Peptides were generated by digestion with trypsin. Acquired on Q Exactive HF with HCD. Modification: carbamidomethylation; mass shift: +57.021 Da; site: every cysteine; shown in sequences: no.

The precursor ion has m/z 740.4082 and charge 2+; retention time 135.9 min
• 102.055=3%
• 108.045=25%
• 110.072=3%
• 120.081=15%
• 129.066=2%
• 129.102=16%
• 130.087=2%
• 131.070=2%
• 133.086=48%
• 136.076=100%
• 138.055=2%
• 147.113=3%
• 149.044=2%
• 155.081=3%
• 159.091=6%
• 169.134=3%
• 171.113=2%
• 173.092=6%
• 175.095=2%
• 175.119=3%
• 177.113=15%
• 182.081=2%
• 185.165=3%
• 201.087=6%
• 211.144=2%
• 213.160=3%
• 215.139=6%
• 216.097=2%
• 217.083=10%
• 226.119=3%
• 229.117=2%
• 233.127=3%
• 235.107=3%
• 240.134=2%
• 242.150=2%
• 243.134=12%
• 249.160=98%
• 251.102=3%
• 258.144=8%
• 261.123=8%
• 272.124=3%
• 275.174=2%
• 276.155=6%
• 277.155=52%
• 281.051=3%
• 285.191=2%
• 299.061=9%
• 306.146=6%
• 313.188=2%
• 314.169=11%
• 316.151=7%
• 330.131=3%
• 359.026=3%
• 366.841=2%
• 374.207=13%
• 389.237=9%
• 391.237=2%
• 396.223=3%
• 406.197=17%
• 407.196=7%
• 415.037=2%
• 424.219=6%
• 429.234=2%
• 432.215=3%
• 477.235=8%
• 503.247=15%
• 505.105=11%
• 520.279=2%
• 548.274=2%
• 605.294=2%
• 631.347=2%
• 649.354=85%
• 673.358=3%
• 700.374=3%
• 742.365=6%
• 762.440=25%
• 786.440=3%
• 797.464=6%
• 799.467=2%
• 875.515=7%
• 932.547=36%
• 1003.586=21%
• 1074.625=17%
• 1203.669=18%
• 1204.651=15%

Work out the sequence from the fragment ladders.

A neutral mass of 1478.802 Da follows from the precursor at m/z 740.4082 with charge 2+.

From the C-terminus, the y series, with water plus one proton (19.018) as its origin:
y1 147.113: +128.095 = K
y2 276.155: +129.042 = E
y3 389.237: +113.082 = L/I
y5 649.354: +260.117 = a gap, perhaps L/I + M(+15.99), or P + Y
y6 762.440: +113.086 = L/I
y7 875.515: +113.075 = L/I
y8 932.547: +57.032 = G
y9 1003.586: +71.039 = A
y10 1074.625: +71.039 = A
y11 1203.669: +129.044 = E
Gap from the last y ion to MH+: 276.14 = a gap, perhaps L/I + Y

The b ions, taken from the N-terminus, build up from a proton (1.007):
b2 277.155: +276.148 = a gap, perhaps L/I + Y
b3 406.197: +129.042 = E
b4 477.235: +71.038 = A
b5 548.274: +71.039 = A
b6 605.294: +57.020 = G
b ion 1204.651: +599.357 = a gap (residues unknown)
From the last b ion to the whole peptide (MH+ - H2O): 257.15 = a gap, perhaps E + K, or R + T

That gives [276.148 Da]EAAGLL[260.117 Da]LEK; these steps do not settle the rest. I and L are not distinguished.

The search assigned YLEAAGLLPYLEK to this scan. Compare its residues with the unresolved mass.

YL weighs 276.147, for the gap of 276.148.
PY weighs 260.116, for the gap of 260.117.
The whole peptide comes to 1478.802 Da, against 1478.802 measured.

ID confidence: very high
Matched peaks:
* 102.055 = immonium E
* 129.066 = internal AG
* 129.102 = y1-H2O
* 130.087 = y1-NH3
* 136.076 = immonium Y
* 147.113 = y1
* 171.113 = internal GL
* 173.092 = internal EA-CO
* 201.087 = internal EA
* 211.144 = internal LP
* 215.139 = internal LE-CO
* 233.127 = internal PY-CO
* 242.150 = internal AGL
* 243.134 = internal LE
* 249.160 = a2
* 258.144 = y2-H2O
* 261.123 = internal PY
* 272.124 = internal EAA
* 276.155 = y2
* 277.155 = b2
* 313.188 = internal AAGL
* 314.169 = internal LEA
* 374.207 = internal LPY
* 389.237 = y3
* 406.197 = b3
* 477.235 = b4
* 503.247 = internal PYLE
* 520.279 = a5
* 548.274 = b5
* 605.294 = b6
* 631.347 = y5-H2O
* 649.354 = y5
* 700.374 = b7-H2O
* 762.440 = y6
* 875.515 = y7
* 932.547 = y8
* 1003.586 = y9
* 1074.625 = y10
* 1203.669 = y11
* 1204.651 = b11